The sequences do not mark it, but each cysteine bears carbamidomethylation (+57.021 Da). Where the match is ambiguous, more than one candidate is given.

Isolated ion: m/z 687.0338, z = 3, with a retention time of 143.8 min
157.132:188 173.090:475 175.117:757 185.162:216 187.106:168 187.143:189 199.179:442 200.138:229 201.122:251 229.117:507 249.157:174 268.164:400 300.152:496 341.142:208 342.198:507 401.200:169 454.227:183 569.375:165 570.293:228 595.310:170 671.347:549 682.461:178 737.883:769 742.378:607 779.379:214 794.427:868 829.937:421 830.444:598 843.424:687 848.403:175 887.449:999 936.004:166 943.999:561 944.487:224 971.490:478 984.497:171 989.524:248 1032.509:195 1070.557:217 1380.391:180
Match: unidentified

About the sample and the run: Digestion: trypsin. The data come from Q Exactive.